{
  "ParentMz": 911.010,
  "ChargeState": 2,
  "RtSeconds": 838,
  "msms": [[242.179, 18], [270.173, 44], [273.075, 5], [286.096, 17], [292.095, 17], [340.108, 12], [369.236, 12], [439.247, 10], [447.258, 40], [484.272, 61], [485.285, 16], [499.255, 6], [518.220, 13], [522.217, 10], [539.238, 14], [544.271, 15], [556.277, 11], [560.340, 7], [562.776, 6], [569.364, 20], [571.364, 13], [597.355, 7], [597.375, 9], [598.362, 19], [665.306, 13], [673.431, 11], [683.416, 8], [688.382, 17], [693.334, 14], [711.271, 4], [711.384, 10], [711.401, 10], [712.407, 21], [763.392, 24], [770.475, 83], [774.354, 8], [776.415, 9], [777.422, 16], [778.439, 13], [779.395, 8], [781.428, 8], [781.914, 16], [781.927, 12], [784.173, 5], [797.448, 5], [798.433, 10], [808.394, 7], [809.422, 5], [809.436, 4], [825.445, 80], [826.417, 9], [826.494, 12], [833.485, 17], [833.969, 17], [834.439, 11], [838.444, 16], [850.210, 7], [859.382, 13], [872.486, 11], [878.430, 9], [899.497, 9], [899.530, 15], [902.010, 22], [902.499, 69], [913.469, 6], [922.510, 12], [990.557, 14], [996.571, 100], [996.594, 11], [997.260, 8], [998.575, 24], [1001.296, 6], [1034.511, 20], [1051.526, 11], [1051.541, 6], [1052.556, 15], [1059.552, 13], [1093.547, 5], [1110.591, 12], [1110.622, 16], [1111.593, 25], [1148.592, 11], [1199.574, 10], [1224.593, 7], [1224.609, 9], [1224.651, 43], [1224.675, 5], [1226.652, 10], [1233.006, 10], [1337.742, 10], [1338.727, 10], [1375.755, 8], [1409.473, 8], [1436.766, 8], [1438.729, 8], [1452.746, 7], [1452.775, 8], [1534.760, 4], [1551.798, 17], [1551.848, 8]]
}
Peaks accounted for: 447.26: y4 | 560.34: y5 +I | 673.43: y6 +L | 770.48: y7 +P | 899.53: y8 +E | 996.57: y9 +P | 1110.62: y10 +N | 1224.65: y11 +N | 1337.74: y12 +I | 1452.78: y13 +D | 1551.85: y14 +V | 776.42: y14++ | 484.27: b4 | 597.36: b5 +I | 711.40: b6 +N | 825.45: b7 +N | 922.51: b8 +P | 1051.54: b9 +E | 1148.59: b10 +P | 1034.51: b9-NH3 | 569.36: a5 | 797.45: a7 | 902.01: precursor-H2O++ | 902.50: precursor-NH3++
Putative peptide: (cam)-VLVDINNPEPLIQTAK [0.70]
Neutral mass: 1820.005 Da

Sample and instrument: The sample was sourced from Mus musculus. Conditions of this sample: method: nanoLC-MS/MS, timsTOF Pro. Proteins were proteolysed with trypsin.